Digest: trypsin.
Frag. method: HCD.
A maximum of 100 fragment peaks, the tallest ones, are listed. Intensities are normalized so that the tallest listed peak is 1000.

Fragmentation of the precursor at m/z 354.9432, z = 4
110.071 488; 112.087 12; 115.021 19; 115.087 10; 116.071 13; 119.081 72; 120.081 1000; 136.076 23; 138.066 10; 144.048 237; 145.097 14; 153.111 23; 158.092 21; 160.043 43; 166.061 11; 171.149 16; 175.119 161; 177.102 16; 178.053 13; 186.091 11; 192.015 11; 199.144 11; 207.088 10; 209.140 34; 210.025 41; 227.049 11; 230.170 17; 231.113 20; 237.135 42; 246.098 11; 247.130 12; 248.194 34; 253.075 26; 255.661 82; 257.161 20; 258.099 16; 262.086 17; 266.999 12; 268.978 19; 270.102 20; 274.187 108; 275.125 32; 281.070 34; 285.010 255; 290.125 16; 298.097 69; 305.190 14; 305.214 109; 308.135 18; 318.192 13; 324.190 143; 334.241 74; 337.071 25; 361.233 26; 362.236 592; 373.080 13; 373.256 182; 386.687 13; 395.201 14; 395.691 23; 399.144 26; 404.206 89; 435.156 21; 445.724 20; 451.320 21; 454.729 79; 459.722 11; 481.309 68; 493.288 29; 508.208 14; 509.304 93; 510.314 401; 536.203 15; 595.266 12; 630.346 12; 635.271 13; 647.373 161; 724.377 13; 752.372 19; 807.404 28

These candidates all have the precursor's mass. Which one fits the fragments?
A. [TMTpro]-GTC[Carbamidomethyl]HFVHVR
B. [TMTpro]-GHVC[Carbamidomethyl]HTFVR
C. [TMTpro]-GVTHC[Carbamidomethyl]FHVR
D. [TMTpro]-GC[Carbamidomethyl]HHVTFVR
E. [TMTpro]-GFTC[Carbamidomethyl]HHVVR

Answer E: [TMTpro]-GFTC[Carbamidomethyl]HHVVR. Looking at matched b and y ions, we get 5 for A, 3 for B, 3 for C, 3 for D and 12 for E.

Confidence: 0.99
Fragment assignments: 110.071 [imm H]; 112.087 [imm R-NH3]; 120.081 [imm F]; 158.092 [y1-NH3]; 171.149 [internal VV-CO]; 175.119 [y1]; 199.144 [internal VV]; 209.140 [internal HV-CO]; 237.135 [internal HV]; 247.130 [internal HH-CO]; 255.661 [y4 2+]; 257.161 [y2-NH3]; 262.086 [internal TC[Carbamidomethyl]]; 270.102 [internal C[Carbamidomethyl]H-CO]; 274.187 [y2]; 275.125 [internal HH]; 298.097 [internal C[Carbamidomethyl]H]; 305.214 [cleaved tag]; 324.190 [y5 2+]; 334.241 [a1]; 362.236 [b1]; 373.256 [y3]; 395.691 [y6-NH3 2+]; 399.144 [internal TC[Carbamidomethyl]H]; 404.206 [y6 2+]; 435.156 [internal C[Carbamidomethyl]HH]; 445.724 [y7-H2O 2+]; 454.729 [y7 2+]; 481.309 [a2]; 493.288 [y4-NH3]; 509.304 [b2]; 510.314 [y4]; 536.203 [internal TC[Carbamidomethyl]HH]; 630.346 [y5-NH3]; 647.373 [y5]; 752.372 [b4-H2O]; 807.404 [y6]